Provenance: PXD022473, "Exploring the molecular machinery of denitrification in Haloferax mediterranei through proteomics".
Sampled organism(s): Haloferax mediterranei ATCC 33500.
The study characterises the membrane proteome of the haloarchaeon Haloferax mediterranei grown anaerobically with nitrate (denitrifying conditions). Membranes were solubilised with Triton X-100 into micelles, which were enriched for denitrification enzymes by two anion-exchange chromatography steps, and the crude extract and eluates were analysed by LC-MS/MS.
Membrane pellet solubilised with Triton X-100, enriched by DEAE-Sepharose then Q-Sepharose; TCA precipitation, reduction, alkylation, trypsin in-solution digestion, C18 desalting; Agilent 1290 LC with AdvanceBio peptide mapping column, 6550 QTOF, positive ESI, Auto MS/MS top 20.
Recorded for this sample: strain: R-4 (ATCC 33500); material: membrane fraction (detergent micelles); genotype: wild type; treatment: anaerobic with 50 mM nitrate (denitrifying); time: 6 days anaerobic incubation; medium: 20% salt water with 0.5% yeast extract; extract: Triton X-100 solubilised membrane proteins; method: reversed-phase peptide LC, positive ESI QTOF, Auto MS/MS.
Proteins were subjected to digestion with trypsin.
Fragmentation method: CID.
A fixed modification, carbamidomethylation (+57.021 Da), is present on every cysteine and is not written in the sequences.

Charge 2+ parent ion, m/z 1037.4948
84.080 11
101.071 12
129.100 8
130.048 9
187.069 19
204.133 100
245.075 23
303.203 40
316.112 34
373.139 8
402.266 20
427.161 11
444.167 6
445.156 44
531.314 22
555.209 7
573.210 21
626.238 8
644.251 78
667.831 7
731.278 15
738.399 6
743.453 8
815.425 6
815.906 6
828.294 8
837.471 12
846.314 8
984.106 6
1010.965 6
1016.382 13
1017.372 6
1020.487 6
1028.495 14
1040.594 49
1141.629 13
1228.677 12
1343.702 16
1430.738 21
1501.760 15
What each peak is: [(84.080, "imm. K-NH3"), (101.071, "imm. Q"), (130.048, "b1+"), (187.069, "int. AD"), (204.133, "y2+"), (245.075, "int. DE"), (303.203, "y3+"), (316.112, "b3+"), (402.266, "y4+"), (445.156, "b4+"), (531.314, "y5+"), (555.209, "b5-H2O+"), (573.210, "b5+"), (626.238, "b6-H2O+"), (644.251, "b6+"), (731.278, "b7+"), (743.453, "y7+"), (815.425, "y16++"), (828.294, "b8-H2O+"), (846.314, "b8+"), (1016.382, "b10-H2O+"), (1017.372, "b10-NH3+"), (1028.495, "precursor-H2O++"), (1040.594, "y10+"), (1141.629, "y11+"), (1228.677, "y12+"), (1343.702, "y13+"), (1430.738, "y14+"), (1501.760, "y15+")]
Proposed sequence: [Acetyl]-SADEQASDSTPAEVIEVVGK, probability 99%
Modifications: acetylation on the N-terminus; Molecular formula: C86H140N22O37; Calculated mass: 2072.9750 Da; Precursor error: +0.0 ppm; Explained intensity: 89%; Backbone bonds with an ion: 14 of 19; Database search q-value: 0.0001; Source protein: Small ribosomal subunit protein eS28 (rps28E, I3R866); Observed mass: 2072.975 Da; Residues the ladder does not order: A2-D3, P11-E13, V14-I15, G19-K20